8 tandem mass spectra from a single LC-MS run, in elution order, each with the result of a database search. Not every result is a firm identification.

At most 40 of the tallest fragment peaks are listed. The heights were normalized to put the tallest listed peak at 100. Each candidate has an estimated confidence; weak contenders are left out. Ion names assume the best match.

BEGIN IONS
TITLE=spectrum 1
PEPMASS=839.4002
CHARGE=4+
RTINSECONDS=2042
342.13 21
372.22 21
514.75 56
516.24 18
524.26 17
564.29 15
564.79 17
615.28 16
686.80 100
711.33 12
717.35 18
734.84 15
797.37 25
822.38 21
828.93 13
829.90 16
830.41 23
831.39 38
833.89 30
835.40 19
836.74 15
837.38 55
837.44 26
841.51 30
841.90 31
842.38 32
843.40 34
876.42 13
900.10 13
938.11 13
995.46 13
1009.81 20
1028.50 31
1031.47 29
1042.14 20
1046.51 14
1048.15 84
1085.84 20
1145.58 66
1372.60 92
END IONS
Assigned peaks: y3 372.22; b7-NH3 711.33; y15(2+) 797.37; y25(3+) 876.42; y26(3+) 900.10; y27(3+) 938.11; y29(3+) 1009.81; y30(3+) 1048.15; y31(3+) 1085.84
First choice: VLDNTNAPLHDAADNSLSNPYAHGSGHVDPQK (prob. 75%)
Observed mass: 3353.572 Da

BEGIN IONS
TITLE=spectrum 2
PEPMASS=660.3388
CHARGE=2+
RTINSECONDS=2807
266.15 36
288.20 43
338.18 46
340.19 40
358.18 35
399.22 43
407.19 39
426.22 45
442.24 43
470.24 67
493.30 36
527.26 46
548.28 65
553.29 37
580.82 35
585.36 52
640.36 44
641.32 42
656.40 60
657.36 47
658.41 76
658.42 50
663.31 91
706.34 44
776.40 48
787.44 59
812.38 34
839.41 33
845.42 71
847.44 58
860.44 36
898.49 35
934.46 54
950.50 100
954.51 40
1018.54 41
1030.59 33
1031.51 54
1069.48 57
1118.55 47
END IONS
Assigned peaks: y2 288.20; y4 548.28; y5 663.31; y6 776.40; y7 847.44; y8 934.46; y9 1031.51; y10 1118.55
First choice: SLSPSALDMELR selected as M+1 (prob. 99%)
Matched intensity: 23% | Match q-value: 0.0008 | Observed mass: 1318.663 Da (M+1 peak)

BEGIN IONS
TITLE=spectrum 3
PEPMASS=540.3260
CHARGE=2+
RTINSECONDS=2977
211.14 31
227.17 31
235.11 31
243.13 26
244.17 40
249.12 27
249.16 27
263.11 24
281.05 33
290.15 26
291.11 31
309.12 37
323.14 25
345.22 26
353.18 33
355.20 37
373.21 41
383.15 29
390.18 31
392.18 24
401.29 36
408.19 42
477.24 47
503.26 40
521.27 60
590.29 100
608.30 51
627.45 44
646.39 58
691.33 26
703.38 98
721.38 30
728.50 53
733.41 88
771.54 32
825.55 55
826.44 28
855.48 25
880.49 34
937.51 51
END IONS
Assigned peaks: b2-H2O 291.11; b2 309.12; b3 408.19; b4-H2O 503.26; b4 521.27; b5-H2O 590.29; b5 608.30; b6-H2O 703.38; y7 771.54
First choice: [Acetyl]-HEVLSLLVK (prob. 55%)
Observed mass: 1078.637 Da

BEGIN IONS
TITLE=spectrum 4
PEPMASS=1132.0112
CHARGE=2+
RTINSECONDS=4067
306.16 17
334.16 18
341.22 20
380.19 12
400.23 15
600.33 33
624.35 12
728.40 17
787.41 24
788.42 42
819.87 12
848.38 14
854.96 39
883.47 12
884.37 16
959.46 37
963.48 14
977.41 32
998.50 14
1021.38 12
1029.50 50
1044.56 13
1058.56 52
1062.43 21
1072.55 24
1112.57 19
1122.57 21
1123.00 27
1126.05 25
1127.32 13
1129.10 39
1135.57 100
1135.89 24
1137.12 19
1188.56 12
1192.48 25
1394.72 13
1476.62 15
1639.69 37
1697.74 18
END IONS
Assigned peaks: y4 400.23; b5 624.35; b6 787.41; y16(2+) 884.37; b8 959.46; y17(2+) 977.41; y10 1062.43; b9 1072.55; precursor-H2O(2+) 1123.00; y14 1476.62; y15 1639.69
First choice: [Delta:H(2)C(2)]-IGIWQYGDIESDDEDTGPAR (prob. 35%)
Observed mass: 2262.008 Da

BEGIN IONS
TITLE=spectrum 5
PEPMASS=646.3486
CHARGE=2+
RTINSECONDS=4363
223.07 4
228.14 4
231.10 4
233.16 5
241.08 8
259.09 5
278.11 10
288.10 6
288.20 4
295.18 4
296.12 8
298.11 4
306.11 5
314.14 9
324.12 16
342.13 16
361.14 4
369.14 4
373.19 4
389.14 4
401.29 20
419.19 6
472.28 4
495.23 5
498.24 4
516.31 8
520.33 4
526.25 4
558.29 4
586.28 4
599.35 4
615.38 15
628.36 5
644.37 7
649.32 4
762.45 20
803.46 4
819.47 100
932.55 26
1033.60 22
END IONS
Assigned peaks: b2-H2O 241.08; b2 259.09; y2 288.20; b3-H2O 342.13; y3 401.29; internal GFVD 419.19; y4 516.31; y5 615.38; y6 762.45; y7 819.47; y8 932.55; y9 1033.60
First choice: [Acetyl]-ESTLGFVDLLR (prob. 85%)
Precursor error: +0.5 ppm | Matched intensity: 63% | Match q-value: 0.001 | Observed mass: 1290.683 Da

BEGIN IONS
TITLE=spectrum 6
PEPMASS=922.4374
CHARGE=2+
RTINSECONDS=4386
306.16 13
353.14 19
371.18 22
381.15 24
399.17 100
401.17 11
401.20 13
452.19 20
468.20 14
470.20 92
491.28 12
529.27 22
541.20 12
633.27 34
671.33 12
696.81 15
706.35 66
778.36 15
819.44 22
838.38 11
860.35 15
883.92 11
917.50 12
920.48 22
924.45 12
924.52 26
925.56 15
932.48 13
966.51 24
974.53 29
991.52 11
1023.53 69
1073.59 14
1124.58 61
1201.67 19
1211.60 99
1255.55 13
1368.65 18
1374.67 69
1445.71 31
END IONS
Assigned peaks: y2 306.16; a3 371.18; b3-H2O 381.15; b3 399.17; internal ISEA 401.20; b4-H2O 452.19; b4 470.20; b5 633.27; y6 706.35; y7 819.44; b8-H2O 860.35; y8 966.51; y9 1023.53; y10 1124.58; y11 1211.60; y12 1374.67; y13 1445.71
First choice: [Delta:H(2)C(2)]-EGWAYSTGFISEAIMR (prob. 85%)
Precursor error: -0.4 ppm | Matched intensity: 68% | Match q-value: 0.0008 | Observed mass: 1842.860 Da

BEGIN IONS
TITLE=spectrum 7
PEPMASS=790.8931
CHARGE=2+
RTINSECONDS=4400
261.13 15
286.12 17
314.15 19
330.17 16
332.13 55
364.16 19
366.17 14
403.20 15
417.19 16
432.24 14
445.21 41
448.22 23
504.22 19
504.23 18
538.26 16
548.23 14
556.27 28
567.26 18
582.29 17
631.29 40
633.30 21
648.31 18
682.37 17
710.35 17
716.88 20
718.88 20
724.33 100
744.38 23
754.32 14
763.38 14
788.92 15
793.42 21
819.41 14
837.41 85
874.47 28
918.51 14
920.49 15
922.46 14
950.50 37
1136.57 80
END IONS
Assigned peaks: b3 332.13; b4 445.21; y4 538.26; b5 631.29; y6 724.33; b6 744.38; y7-H2O 819.41; y7 837.41; y8 950.50; y9 1136.57
First choice: [Acetyl]-ASMIWIIGEYAER (prob. 90%)
Precursor error: +0.7 ppm | Matched intensity: 48% | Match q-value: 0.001 | Observed mass: 1579.772 Da

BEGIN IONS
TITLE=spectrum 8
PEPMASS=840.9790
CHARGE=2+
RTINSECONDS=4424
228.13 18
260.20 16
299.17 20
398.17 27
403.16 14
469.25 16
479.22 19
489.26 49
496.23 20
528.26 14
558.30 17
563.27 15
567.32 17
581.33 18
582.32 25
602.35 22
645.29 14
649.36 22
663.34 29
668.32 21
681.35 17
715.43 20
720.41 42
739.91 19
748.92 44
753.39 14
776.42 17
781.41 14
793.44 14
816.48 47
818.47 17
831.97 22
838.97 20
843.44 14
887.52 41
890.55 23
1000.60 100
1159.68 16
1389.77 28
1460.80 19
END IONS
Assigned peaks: internal LN 228.13; y2 260.20; internal GPQD 398.17; y4 489.26; y5 602.35; b7-H2O 663.34; b7 681.35; y6 715.43; y13(2+) 720.41; y14-H2O(2+) 739.91; y14(2+) 748.92; b8-H2O 776.42; y7 816.48; precursor-H2O(2+) 831.97; y8 887.52; y9 1000.60
First choice: AIGPQDVLATLLNN[Deamidated]LK (prob. 65%); alternatively AIGPQDVLATLLN[Deamidated]NLK (prob. 30%)
Observed mass: 1679.943 Da

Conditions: The origin of the sample is Arabidopsis thaliana. Conditions of this sample: extract: IgG bead affinity purification, in-gel tryptic digest. The peptides come from proteins digested with trypsin. Instrument of acquisition: maXis.